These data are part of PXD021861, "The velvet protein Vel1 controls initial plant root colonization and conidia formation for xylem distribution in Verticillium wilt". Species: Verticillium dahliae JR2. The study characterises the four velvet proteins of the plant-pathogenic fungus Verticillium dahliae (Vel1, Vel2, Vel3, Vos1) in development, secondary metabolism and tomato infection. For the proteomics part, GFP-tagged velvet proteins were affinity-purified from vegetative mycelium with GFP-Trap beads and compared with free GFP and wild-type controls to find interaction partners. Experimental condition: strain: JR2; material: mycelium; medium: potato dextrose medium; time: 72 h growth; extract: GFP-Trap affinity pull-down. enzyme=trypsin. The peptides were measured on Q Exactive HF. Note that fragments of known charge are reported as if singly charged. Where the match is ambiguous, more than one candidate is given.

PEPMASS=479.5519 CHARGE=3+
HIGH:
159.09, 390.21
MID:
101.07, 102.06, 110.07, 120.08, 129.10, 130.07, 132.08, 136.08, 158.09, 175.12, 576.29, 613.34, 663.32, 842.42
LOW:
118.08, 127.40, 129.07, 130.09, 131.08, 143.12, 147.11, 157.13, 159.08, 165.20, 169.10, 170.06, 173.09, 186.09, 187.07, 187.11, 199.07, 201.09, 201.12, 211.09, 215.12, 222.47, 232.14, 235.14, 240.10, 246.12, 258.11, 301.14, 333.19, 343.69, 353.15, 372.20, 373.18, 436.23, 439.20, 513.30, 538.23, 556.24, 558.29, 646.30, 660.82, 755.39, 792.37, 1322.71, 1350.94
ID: AGEQTSAESWGTGR (very strong)
Elemental formula: C58H89N19O24; Calculated mass: 1435.6328 Da; Share of listed intensity explained: 59%; Bond coverage: 9 of 13; Measured neutral mass: 1435.634 Da; Stretches of unproven order: A1-G2, Q4-A7
Fragment matches: 101.07 [a2+]; 102.06 [imm(E)]; 129.07 [b2+]; 131.08 [internal SA-CO]; 158.09 [y1-NH3+]; 159.08 [internal SA]; 159.09 [imm(W)]; 173.09 [internal AE-CO]; 175.12 [y1+]; 187.07 [internal GE]; 201.09 [internal AE]; 215.12 [y2-NH3+]; 232.14 [y2+]; 240.10 [b3-H2O+]; 258.11 [b3+]; 333.19 [y3+]; 372.20 [y4-H2O+]; 373.18 [y4-NH3+]; 390.21 [y4+]; 556.24 [b6-H2O+]; 576.29 [y5+]; 663.32 [y6+]; 792.37 [y7+]